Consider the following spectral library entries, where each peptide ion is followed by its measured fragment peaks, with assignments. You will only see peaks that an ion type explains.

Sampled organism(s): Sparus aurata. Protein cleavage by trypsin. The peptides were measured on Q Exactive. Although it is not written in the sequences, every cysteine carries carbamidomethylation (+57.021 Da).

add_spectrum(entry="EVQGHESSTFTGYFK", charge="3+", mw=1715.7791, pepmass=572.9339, mzs=[120.080, 129.102, 130.086, 136.075, 147.112, 195.087, 201.122, 211.107, 229.117, 294.180, 306.118, 322.138, 324.129, 339.165, 457.241, 514.263, 533.244, 615.311, 662.286, 736.329, 749.315, 762.378, 836.349, 863.425, 937.398, 1037.490, 1166.529], intensities=[85.69, 35.38, 23.65, 33.67, 39.84, 15.19, 100.00, 12.85, 10.85, 31.03, 8.83, 12.39, 5.88, 8.00, 8.86, 25.78, 8.64, 40.26, 12.42, 8.03, 11.87, 17.48, 7.15, 7.59, 5.73, 6.15, 6.13], ion=["imm. F", "y1-H2O", "y1-NH3", "imm. Y", "y1", "int. GH", "a2", "b2-H2O", "b2", "y2", "int. GHE-H2O", "int. TGY", "int. GHE", "b3-H2O", "y3", "y4", "b5-H2O", "y5", "b6-H2O", "y13-NH3^2", "b7-H2O", "y6", "b8-H2O", "y7", "b9-H2O", "y9", "y10"])
Chance of being right: 99%

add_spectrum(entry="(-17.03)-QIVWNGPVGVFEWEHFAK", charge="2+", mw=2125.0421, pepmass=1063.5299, mzs=[147.113, 159.091, 218.150, 254.149, 285.134, 286.154, 301.129, 324.191, 358.150, 365.217, 502.276, 510.270, 631.322, 681.335, 808.894, 817.398, 946.447, 1093.511, 1192.576, 1249.595, 1445.724, 1502.741, 1616.774], intensities=[11.64, 100.00, 12.89, 10.71, 10.02, 10.86, 14.79, 9.06, 17.22, 15.55, 29.47, 20.90, 10.06, 29.00, 8.96, 22.83, 14.94, 52.15, 14.75, 45.46, 18.49, 45.70, 14.55], ion=["y1", "imm. W", "y2", "int. GPV", "int. HF", "int. VW", "int. WN", "b3", "int. WNG", "y3", "y4", "b4", "y5", "b6", "y14^2", "y6", "y7", "y8", "y9", "y10", "y12", "y13", "y14"])
Chance of being right: 99%

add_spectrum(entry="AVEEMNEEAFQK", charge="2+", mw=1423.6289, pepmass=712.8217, mzs=[102.055, 129.102, 143.118, 147.112, 171.113, 258.145, 300.155, 622.318, 865.399, 996.440], intensities=[29.32, 15.09, 100.00, 20.56, 42.92, 18.20, 21.22, 21.28, 29.10, 26.76], ion=["imm. E", "y1-H2O", "a2", "y1", "b2", "y2-NH3", "b3", "y5", "y7", "y8"])
Chance of being right: 99%

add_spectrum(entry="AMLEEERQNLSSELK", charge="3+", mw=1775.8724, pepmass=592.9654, mzs=[129.102, 130.086, 147.112, 175.089, 203.084, 260.196, 476.271, 563.301, 602.317, 666.841, 731.360, 787.902], intensities=[58.58, 43.72, 68.01, 96.86, 40.80, 34.27, 12.60, 20.17, 15.94, 29.18, 69.85, 100.00], ion=["y1-H2O", "y1-NH3", "y1", "a2", "b2", "y2", "y4", "y5", "y10^2", "y11^2", "y12^2", "y13^2"])
Chance of being right: 99%